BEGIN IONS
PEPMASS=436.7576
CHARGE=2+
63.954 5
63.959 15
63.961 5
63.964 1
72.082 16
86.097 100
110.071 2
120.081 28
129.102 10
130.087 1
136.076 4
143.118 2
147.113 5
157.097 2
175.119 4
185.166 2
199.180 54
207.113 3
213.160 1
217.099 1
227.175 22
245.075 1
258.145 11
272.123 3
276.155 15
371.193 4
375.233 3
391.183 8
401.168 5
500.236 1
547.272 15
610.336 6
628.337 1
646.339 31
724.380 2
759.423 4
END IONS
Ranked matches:
1. LLVGVDEK (99%)
Mods: none; Precursor mass error: -1.0 ppm; Matched intensity: 79%; Organism: Mus musculus; Observed mass: 871.501 Da
Annotated peaks: 86.097 is L/I immonium, 199.180 is a2, 646.339 is y6, 227.175 is b2, 72.082 is V immonium, 547.272 is y5, 276.155 is y2, 258.145 is y2-H2O, 129.102 is y1-H2O, 391.183 is y3, 147.113 is y1, 401.168 is int(GVDE), 759.423 is y7, 371.193 is int(VGVD), 272.123 is int(GVD), 157.097 is int(VG), 185.166 is int(LV-CO), 130.087 is y1-NH3, 245.075 is int(DE), 213.160 is int(LV)

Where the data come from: The sample analysed here came from Mus musculus. The study asks how deficiency of insulin-degrading enzyme (IDE) affects protein homeostasis and the unfolded protein response in pancreatic beta cells. Islets from three IDE knockout and three wild-type non-obese diabetic (NOD) mice were compared by label-free proteomics, each sample injected three times. The sample: strain: NOD; material: pancreatic islets. enzyme=trypsin. What were the spectra measured on? timsTOF. Charge deconvolution was applied to those fragments whose charge was readable.